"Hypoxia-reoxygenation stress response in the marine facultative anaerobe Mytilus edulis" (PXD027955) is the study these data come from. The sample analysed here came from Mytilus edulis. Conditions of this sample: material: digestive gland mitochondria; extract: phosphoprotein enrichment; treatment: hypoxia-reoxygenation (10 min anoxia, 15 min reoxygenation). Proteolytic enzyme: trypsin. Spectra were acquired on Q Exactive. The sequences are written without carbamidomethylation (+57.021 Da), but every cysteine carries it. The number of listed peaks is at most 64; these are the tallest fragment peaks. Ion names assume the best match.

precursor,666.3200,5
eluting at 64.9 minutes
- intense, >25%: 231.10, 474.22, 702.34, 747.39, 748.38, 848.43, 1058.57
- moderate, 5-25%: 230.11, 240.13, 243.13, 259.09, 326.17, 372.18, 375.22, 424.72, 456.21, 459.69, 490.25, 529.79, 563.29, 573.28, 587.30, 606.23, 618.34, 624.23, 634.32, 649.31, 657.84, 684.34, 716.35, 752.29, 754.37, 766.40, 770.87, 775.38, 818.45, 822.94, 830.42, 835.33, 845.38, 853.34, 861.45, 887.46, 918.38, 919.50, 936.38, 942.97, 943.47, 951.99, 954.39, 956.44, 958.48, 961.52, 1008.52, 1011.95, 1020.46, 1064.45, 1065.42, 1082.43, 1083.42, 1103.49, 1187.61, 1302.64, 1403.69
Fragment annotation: 848.43 (y7), 747.39 (y6), 231.10 (b2), 1058.57 (y9), 474.22 (int(KTDE)), 702.34 (y12++), 529.79 (y9++), 490.25 (y4), 618.34 (y5), 766.40 (y13++), 1403.69 (y12), 951.99 (y16++), 375.22 (y3), 943.47 (y16-NH3++), 1008.52 (y17++), 961.52 (y8), 1083.42 (b9), 372.18 (int(IEE)), 1065.42 (b9-H2O), 887.46 (y15++), 424.72 (y7++), 259.09 (int(EE)), 243.13 (int(IE)), 1302.64 (y11), 830.42 (y7-H2O), 942.97 (y16-H2O++), 230.11 (int(QT)), 822.94 (y14++), 1187.61 (y10)
Call: TEENNHEQTTQIEEIKTDEPITEKDVEK (confident, 99%)
Mods: none | Calculated mass: 3326.5638 Da | Precursor mass error: -0.0 ppm | Matched intensity: 59% | From protein: Uncharacterized protein (MEDL_41114, A0A8S3TCP7) | Protein positions: 34-61 | Species: Mytilus edulis | Measured neutral mass: 3326.564 Da